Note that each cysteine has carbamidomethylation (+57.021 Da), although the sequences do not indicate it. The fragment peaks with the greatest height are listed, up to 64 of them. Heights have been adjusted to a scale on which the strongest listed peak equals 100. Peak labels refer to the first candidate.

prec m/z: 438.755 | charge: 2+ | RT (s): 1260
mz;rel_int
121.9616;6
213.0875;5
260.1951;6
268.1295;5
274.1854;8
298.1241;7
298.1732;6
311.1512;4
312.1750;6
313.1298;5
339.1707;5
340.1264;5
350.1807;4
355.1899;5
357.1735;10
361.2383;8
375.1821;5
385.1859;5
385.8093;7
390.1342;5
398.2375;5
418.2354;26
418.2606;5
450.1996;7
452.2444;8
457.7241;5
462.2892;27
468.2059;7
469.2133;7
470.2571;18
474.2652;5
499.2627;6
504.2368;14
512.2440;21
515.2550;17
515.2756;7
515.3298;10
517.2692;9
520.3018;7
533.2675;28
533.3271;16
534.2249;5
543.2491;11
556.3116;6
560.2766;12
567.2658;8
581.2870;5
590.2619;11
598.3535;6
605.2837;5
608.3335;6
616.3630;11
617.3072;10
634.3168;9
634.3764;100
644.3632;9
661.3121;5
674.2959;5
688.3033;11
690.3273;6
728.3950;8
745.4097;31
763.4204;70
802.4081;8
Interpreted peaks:
260.1951: y2 +LK
361.2383: y3 +T
462.2892: y4 +T
533.3271: y5 +A
634.3764: y6 +T
763.4204: y7 +E
617.3072: b6
616.3630: y6-H2O
745.4097: y7-H2O
375.1821: int. TATT
ID: IETATTLK
Certainty: 99%
Modified residues: none; Elemental formula: C38H69N9O14; Theoretical neutral mass: 875.4964 Da; Intensity explained: 39%; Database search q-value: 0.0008; Precursor neutral mass: 875.495 Da; Residues whose order the peaks leave open: L7-K8

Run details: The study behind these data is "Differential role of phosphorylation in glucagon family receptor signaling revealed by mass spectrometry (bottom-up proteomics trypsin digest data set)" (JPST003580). Sample species: Homo sapiens. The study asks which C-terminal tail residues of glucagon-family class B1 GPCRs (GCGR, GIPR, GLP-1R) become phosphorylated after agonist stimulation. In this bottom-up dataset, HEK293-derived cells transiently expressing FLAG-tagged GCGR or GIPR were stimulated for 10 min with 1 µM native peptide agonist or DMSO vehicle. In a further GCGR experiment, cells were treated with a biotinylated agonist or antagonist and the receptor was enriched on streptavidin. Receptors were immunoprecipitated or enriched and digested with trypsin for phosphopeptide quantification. Experimental condition: strain: FreeStyle 293-F; material: cells; treatment: glucagon (1-29); dose: 1 µM; time: 10 min. Digestion: trypsin.